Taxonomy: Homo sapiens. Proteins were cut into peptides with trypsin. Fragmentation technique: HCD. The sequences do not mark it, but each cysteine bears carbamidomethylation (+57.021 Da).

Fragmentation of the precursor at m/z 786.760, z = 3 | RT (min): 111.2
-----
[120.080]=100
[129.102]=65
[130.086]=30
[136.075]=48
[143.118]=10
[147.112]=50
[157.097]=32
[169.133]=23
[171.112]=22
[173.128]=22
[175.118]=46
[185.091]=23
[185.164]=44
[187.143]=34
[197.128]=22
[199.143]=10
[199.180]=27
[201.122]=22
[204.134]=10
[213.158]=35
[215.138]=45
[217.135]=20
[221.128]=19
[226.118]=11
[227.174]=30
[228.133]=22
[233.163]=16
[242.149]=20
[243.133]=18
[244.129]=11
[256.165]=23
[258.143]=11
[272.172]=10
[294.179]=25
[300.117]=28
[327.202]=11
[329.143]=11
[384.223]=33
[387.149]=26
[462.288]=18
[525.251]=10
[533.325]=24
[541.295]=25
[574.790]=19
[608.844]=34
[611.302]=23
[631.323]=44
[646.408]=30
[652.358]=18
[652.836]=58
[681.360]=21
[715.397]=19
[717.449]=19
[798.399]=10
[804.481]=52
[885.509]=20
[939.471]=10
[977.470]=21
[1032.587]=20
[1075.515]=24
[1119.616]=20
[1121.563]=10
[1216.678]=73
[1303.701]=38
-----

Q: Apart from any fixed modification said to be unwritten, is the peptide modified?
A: No reportable modification.

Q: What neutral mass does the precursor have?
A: 2357.258 Da, calculated as (m/z − 1.00728) × 3.

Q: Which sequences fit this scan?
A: IVQEALSASGVSPSDLSAIATTIK
Estimated probability: 0.99

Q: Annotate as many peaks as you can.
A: y1 +K 147.11, y4 +TTI 462.29, y5 +A 533.33, y6 +I 646.41, y7 +A 717.45, y8 +S 804.48, y10 +DL 1032.59, y11 +S 1119.62, y12 +P 1216.68, y12²⁺ 608.84, y13 +S 1303.70, y13²⁺ 652.36, b2 +IV 213.16, b5 +QEA 541.30, y1-H2O 129.10, y1-NH3 130.09, b10-NH3 939.47, a2 185.16, int. SGV-H2O 226.12, int. SGV 244.13, int. AIA 256.17, int. PSD 300.12, int. QEA 329.14, int. SPSD 387.15

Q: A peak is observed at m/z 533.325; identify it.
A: The signal at m/z 533.325 is annotated y5: the last 5 residues (ATTIK), charge 1+.

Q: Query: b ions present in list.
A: b2 and b5.